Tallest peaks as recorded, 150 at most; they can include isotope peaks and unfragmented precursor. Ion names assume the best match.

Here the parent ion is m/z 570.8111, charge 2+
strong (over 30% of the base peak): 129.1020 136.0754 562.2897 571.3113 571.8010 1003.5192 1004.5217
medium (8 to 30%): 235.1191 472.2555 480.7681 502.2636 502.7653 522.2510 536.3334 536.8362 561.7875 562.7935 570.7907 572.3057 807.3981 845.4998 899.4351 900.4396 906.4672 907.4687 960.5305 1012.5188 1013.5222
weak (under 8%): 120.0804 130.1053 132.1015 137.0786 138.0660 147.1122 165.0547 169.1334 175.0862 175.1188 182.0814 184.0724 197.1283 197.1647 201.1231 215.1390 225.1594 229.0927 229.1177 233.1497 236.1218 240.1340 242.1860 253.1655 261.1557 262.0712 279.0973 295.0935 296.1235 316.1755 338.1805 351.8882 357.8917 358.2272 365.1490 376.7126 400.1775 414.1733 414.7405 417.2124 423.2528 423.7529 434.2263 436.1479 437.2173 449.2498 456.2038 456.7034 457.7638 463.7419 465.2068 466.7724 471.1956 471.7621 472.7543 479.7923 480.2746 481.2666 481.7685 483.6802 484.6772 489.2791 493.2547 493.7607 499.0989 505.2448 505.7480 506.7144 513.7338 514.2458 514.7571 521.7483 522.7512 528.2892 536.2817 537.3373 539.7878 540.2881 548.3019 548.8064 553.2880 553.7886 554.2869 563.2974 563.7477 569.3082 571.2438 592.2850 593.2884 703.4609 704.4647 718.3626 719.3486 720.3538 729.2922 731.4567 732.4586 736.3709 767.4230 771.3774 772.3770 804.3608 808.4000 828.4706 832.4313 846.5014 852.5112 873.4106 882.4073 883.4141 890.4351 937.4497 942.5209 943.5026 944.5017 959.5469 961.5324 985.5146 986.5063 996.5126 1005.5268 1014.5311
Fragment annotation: 182.08 [y1 +Y] | 296.12 [y2 +N] | 736.37 [y6] | 899.44 [y7 +Y] | 1012.52 [y8 +I] | 242.19 [b2 +KI] | 731.46 [b6] | 845.50 [b7 +N] | 423.25 [b7^2+] | 959.55 [b8 +N] | 480.27 [b8^2+] | 279.10 [y2-NH3] | 719.35 [y6-NH3] | 882.41 [y7-NH3] | 225.16 [b2-NH3] | 828.47 [b7-NH3] | 414.74 [b7-NH3^2+] | 942.52 [b8-NH3] | 471.76 [b8-NH3^2+] | 703.46 [a6] | 136.08 [Imm-Y] | 137.08 [Imm-Y 13C] | 423.75 [b7^2+ 13C] | 704.46 [a6 13C] | 720.35 [y6-NH3 13C] | 732.46 [b6 13C] | 846.50 [b7 13C] | 883.41 [y7-NH3 13C] | 900.44 [y7 13C] | 1013.52 [y8 13C] | 1014.53 [y8 13C2]
Proposed sequence: KIYRGINNY (very strong)
Mods: none | Chemical formula: C52H81N15O14 | Monoisotopic mass: 1139.6087 Da | Error: -1.0 ppm | Backbone bonds with an ion: 6 of 8

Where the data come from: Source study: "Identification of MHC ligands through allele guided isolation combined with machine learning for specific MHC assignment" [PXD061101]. Derived from Homo sapiens. Conditions of this sample: strain: LP-1; material: cell line MHC class I immunopeptides; extract: 50% acetonitrile C18 elution. These are peptides measured without any protease digest. Note that the data were acquired on Q Exactive with HCD fragmentation.